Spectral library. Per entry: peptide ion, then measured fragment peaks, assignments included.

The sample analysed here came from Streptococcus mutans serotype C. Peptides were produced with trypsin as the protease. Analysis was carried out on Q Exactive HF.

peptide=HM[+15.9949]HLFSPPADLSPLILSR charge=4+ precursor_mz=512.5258
[
| 147.113 | 578 |,
| 157.097 | 411 | = int(SP-CO),
| 173.129 | 380 | = int(LS-CO),
| 175.119 | 1913 | = y_1,
| 183.149 | 3806 | = int(PL-CO),
| 185.092 | 385 | = int(SP),
| 191.117 | 387 |,
| 199.181 | 462 | = int(LI-CO),
| 201.123 | 1069 | = int(LS),
| 211.144 | 2205 | = int(PL),
| 227.174 | 334 | = int(LI),
| 245.124 | 454 | = y_2-NH3,
| 262.150 | 373 | = y_2,
| 284.124 | 1968 | = int(PAD),
| 285.100 | 574 | = b_2,
| 303.645 | 777 |,
| 303.687 | 2959 |,
| 324.229 | 336 | = int(PLI),
| 327.663 | 417 |,
| 340.153 | 491 |,
| 349.729 | 2002 | = y_6++,
| 375.234 | 3333 | = y_3,
| 376.172 | 667 | = b_6-H2O++,
| 381.176 | 6519 | = int(PPAD),
| 385.177 | 369 | = b_6++,
| 422.156 | 462 | = b_3,
| 424.697 | 1541 | = b_7-H2O++,
| 433.699 | 1125 | = b_7++,
| 468.211 | 476 |,
| 488.318 | 7236 | = y_4,
| 494.258 | 442 | = int(PPADL),
| 518.247 | 399 |,
| 535.245 | 1225 | = b_4,
| 563.285 | 481 |,
| 575.254 | 2795 | = b_10++,
| 581.290 | 440 | = int(PPADLS),
| 601.404 | 3882 | = y_5,
| 618.306 | 383 |,
| 654.300 | 490 |,
| 682.313 | 1087 | = b_5,
| 687.334 | 465 |,
| 698.455 | 10000 | = y_6,
| 705.347 | 625 | = b_6-CH4SO,
| 715.842 | 399 |,
| 751.337 | 3318 | = b_6-H2O,
| 769.342 | 2419 | = b_6,
| 785.489 | 683 | = y_7,
| 1034.493 | 388 | = b_9,
| 1149.500 | 600 | = b_10
]
Conf.: firm, 99%

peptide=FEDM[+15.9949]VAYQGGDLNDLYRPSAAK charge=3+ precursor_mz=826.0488
[
| 182.045 | 1589 |,
| 215.915 | 10000 |,
| 215.940 | 3503 |,
| 238.768 | 1292 |,
| 249.122 | 5156 | = a_2,
| 263.067 | 5259 | = int(DM[+15.9949]),
| 277.117 | 1368 | = b_2,
| 292.127 | 1342 | = int(YQ),
| 303.659 | 8794 |,
| 362.133 | 1890 | = int(DM[+15.9949]V),
| 392.143 | 5259 | = b_3,
| 473.267 | 2021 | = y_5,
| 539.179 | 1882 | = b_4,
| 610.250 | 1541 |,
| 624.330 | 1587 | = y_11++,
| 629.364 | 1664 | = y_6,
| 739.371 | 2130 |,
| 792.420 | 2078 | = y_7,
| 794.386 | 1680 | = y_15-NH3++,
| 808.395 | 1770 |,
| 884.435 | 3853 | = y_16++,
| 905.512 | 2300 | = y_8,
| 919.949 | 4351 | = y_17++,
| 1020.536 | 1603 | = y_9,
| 1021.534 | 2207 |,
| 1134.577 | 2666 | = y_10,
| 1247.663 | 1866 | = y_11,
| 1411.664 | 1876 |,
| 1476.712 | 8623 | = y_14
]
Conf.: good, 90%